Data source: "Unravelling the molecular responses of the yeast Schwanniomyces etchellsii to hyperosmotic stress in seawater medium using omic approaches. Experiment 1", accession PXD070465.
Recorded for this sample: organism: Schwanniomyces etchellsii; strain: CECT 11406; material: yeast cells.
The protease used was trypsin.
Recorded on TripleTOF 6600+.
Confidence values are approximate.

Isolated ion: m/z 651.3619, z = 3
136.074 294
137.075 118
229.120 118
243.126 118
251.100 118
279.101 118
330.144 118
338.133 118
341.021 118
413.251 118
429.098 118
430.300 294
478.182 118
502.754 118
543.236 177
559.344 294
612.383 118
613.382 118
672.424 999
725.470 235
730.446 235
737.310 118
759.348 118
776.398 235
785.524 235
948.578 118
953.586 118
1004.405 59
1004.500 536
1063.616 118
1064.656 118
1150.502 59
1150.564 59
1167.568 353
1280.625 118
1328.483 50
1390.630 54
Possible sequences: {"AKVYNEALDYLLELAVK": 0.80, "AKVYNEAIDYLLELAVK": 0.10}
Measured neutral mass: 1951.064 Da
Peaks accounted for, assuming the first:
imm(Y): 136.074
internal LD: 229.120
y_4: 430.300
b_9^2+: 502.754
y_5: 559.344
y_6: 672.424
b_7: 776.398
y_7: 785.524
y_8: 948.578
b_9: 1004.500
y_9: 1063.616
b_10-17: 1150.564
b_10: 1167.568